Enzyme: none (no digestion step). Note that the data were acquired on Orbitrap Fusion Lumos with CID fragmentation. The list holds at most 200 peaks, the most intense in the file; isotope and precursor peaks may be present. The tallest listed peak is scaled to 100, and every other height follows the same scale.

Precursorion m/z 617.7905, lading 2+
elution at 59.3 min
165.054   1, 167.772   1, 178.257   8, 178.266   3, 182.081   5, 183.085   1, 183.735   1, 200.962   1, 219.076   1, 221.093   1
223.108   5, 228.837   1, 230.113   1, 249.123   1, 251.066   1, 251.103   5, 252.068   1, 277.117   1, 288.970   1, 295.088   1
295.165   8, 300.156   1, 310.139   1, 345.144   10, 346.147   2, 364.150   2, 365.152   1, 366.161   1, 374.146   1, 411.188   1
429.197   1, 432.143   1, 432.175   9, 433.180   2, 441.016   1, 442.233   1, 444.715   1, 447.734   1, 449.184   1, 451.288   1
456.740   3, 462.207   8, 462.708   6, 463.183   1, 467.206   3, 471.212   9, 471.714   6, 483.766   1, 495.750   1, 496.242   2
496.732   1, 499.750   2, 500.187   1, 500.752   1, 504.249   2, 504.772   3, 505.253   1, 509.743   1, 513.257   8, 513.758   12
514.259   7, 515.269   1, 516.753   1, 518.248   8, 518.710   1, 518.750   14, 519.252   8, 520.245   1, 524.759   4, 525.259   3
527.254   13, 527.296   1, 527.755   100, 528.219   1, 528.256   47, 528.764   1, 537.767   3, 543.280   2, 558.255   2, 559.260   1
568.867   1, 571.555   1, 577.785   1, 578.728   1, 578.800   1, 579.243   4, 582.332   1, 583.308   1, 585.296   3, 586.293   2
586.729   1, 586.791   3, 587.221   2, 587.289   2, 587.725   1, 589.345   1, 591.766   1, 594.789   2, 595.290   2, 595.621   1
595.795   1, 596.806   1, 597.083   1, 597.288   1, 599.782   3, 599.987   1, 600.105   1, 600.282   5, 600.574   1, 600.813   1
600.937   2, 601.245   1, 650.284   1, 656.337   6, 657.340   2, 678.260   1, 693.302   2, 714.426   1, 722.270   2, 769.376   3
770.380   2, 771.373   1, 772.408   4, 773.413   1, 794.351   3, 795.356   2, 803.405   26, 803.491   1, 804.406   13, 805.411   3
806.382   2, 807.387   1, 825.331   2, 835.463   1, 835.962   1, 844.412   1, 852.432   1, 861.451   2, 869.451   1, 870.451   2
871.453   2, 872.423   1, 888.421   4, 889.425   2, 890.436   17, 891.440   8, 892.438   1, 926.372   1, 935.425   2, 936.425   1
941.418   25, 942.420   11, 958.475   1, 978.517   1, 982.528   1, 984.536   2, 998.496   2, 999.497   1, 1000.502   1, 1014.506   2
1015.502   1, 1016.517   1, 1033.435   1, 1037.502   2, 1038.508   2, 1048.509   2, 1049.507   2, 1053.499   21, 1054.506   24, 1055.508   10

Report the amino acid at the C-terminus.
Tyrosine, symbol Y.

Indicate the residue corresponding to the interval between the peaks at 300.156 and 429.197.
It works out to 129.041, which fits glutamate (E) (residue mass 129.043).

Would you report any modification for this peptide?
Nope.

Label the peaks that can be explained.
y1 = 182.08, y2 = 345.14, y3 = 432.18, y4 = 579.24, y5 = 650.28, y6 = 806.38, y7 = 935.43, y8 = 1048.51, y8 2+ = 524.76, b3 = 300.16, b4 = 429.20, b5 = 585.30, b6 = 656.34, b7 = 803.41, b8 = 890.44, b9 = 1053.50, b9 2+ = 527.25, b4-H2O = 411.19, b8-H2O = 872.42, b9-H2O 2+ = 518.25, y1 13C = 183.09, y2 13C = 346.15, y3 13C = 433.18, y8 2+ 13C = 525.26, b6 13C = 657.34, b7 13C = 804.41, b7 13C2 = 805.41, y6 13C = 807.39, b8 13C = 891.44, b8 13C2 = 892.44, y7 13C = 936.43, y8 13C = 1049.51

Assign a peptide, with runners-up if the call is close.
GELERAFSYY
Confidence: 0.99
Probable second peptide in the scan: RM[Oxidation]YPETFLY/2 at m/z 618.29, with y2 = 295.17, y3 = 442.23, b3 = 467.21, y4 = 543.28, b5 = 693.30, y6 = 769.38, b6 = 794.35, b7 = 941.42, b8 = 1054.51